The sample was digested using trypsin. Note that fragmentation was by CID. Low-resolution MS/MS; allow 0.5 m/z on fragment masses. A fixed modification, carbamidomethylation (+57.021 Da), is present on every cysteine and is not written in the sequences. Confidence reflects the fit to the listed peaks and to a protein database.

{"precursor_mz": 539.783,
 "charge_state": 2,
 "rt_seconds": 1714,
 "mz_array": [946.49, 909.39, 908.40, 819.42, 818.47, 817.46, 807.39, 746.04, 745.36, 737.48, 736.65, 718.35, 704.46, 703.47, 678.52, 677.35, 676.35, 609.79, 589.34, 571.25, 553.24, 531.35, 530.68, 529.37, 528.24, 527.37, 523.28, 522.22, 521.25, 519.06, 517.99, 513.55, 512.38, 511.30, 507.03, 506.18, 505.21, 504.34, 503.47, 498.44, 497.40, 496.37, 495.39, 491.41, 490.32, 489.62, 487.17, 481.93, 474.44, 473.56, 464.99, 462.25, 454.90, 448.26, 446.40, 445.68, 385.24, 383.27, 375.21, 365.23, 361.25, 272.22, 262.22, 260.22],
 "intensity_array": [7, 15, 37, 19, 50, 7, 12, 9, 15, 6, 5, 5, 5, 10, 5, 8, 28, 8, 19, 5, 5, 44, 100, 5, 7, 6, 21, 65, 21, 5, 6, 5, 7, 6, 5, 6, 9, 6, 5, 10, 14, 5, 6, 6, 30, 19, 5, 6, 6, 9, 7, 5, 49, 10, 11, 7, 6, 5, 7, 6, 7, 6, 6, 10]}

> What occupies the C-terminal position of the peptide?
Residue: arginine (R).

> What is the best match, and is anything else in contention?
#1 AVTMSVEVSR, 99%

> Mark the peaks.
[(530.68, "precursor-18^2"), (454.90, "y8^2"), (908.40, "y8"), (490.32, "y4"), (676.35, "y6"), (589.34, "y5 or b6"), (909.39, "y8 iso1"), (807.39, "y7"), (677.35, "y6 iso1"), (375.21, "a4"), (361.25, "y3"), (817.46, "b8"), (262.22, "y2"), (385.24, "b4-18"), (491.41, "y4 iso1"), (272.22, "b3"), (718.35, "b7"), (462.25, "a5")]